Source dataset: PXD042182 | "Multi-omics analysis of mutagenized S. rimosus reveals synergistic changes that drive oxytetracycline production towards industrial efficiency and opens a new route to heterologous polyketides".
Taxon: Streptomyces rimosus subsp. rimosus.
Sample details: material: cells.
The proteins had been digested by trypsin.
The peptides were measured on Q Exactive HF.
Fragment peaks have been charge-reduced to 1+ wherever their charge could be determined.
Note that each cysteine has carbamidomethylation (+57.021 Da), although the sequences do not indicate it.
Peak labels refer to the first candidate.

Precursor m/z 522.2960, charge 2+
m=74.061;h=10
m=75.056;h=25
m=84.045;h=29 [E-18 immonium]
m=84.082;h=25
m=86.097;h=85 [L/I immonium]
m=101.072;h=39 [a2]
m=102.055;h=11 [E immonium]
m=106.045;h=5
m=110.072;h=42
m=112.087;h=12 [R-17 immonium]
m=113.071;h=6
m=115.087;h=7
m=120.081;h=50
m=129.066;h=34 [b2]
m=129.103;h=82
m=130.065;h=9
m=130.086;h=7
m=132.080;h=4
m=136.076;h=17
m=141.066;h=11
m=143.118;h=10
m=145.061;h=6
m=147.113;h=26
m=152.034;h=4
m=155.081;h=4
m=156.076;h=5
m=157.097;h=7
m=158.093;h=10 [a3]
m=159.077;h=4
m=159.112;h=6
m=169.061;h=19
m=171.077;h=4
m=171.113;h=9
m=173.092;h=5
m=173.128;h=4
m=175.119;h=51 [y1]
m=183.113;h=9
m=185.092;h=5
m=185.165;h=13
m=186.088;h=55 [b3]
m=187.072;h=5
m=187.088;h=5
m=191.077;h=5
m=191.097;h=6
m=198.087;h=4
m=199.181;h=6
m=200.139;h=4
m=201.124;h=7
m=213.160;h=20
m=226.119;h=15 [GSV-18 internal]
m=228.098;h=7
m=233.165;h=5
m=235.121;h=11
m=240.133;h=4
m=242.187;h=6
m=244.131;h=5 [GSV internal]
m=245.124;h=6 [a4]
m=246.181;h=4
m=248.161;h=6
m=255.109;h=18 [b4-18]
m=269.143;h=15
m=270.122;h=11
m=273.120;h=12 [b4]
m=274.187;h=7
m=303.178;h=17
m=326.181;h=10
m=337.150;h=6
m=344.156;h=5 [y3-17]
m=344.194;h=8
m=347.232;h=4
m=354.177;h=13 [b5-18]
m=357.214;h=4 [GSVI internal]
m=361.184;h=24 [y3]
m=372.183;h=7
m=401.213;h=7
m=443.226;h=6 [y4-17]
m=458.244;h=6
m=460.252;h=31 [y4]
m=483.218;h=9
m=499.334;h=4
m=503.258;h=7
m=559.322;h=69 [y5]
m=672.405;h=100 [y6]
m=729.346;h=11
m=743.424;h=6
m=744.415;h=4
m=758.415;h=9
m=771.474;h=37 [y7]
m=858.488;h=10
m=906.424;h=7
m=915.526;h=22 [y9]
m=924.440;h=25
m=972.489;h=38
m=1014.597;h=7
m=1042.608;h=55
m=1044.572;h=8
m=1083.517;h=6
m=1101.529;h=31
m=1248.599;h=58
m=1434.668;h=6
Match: GAGSVIVVGER 99%
PTMs: none | Theoretical neutral mass: 1042.5771 Da | Precursor error: +0.3 ppm | Bonds covered: 8 of 10 | Source protein: NADH-quinone oxidoreductase (nqo5, A0ABY3Z3B9) | Taxon: Streptomyces rimosus